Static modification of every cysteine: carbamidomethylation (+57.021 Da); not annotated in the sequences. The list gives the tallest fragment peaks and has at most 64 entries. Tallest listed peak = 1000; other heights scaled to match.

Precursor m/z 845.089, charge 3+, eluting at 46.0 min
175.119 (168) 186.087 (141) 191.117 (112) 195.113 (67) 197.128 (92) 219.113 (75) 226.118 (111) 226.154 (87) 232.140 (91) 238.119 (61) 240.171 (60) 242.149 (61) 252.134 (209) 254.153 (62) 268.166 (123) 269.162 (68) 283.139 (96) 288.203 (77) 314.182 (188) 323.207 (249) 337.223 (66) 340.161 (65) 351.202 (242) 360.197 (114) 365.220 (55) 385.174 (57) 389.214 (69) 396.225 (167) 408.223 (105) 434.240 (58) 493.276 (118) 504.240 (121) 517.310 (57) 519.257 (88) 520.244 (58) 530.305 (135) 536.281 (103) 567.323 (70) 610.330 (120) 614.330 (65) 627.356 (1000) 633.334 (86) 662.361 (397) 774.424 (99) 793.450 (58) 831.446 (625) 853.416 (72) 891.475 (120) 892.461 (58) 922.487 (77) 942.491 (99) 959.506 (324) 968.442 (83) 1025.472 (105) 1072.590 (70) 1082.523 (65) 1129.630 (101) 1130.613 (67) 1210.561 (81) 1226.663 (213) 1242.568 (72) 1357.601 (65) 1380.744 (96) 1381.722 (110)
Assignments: 175.119 [y1+] | 186.087 [b2+] | 195.113 [int. PP] | 197.128 [int. PV] | 226.118 [int. QP] | 232.140 [y2+] | 242.149 [int. LQ] | 252.134 [int. PGP] | 268.166 [int. PGL] | 283.139 [b3+] | 314.182 [y6++] | 340.161 [b4+] | 351.202 [int. PGPV] | 360.197 [y3+] | 365.220 [int. PPGL] | 396.225 [int. PGLQ] | 408.223 [int. PGPVG] | 493.276 [int. PPGLQ] | 519.257 [b6-NH3+] | 530.305 [y5+] | 536.281 [b6+] | 610.330 [y6-NH3+] | 627.356 [y6+] | 662.361 [y13++] | 774.424 [y7+] | 831.446 [y8+] | 959.506 [y9+] | 1072.590 [y10+] | 1226.663 [y12+] | 1380.744 [y14+]
Sequences that fit:
  GQPGPVGPQGYN(deam)GPPGLQGFPGLQGR, favoured
  GQPGPVGPQ(deam)GYNGPPGLQGFPGLQGR, outside chance
Protein: Collagen alpha-2(IV) chain (COL4A2, P08572); Protein positions: 61-86; Species: Homo sapiens

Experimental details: The sample comes from Homo sapiens. The digest was prepared with trypsin. Fragmentation was carried out by HCD.